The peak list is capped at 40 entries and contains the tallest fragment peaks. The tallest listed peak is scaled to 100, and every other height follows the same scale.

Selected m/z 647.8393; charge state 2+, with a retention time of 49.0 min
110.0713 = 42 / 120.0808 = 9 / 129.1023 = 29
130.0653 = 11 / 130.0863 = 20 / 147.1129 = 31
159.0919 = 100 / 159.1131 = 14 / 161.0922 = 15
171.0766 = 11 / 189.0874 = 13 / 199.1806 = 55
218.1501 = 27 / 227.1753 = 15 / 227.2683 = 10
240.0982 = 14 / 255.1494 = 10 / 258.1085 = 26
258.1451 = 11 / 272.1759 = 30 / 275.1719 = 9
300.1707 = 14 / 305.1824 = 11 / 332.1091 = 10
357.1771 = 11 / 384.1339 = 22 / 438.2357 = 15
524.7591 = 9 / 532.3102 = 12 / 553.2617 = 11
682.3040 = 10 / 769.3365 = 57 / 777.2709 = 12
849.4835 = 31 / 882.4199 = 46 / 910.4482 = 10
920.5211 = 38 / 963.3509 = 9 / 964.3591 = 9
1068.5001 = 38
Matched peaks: 129.10 [y1-H2O], 130.09 [y1-NH3], 147.11 [y1], 159.09 [imm(W)], 199.18 [a2], 227.18 [b2], 258.15 [y2-NH3], 272.18 [internal-LW-CO], 275.17 [y2], 300.17 [internal-LW], 332.11 [internal-SED], 438.24 [y3], 553.26 [y4], 682.30 [y5], 769.34 [y6], 882.42 [y7], 1068.50 [y8]
Candidates, best first:
* LLWLSEDYQK [99%]
Elemental formula: C61H91N13O18
Monoisotopic mass: 1293.6605 Da
Error: +2.7 ppm
Cleavages seen: 8 of 9
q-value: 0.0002
Precursor neutral mass: 1293.664 Da
Stretches of unproven order: none

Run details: Peptides were produced with trypsin as the protease. Fragmentation used: HCD.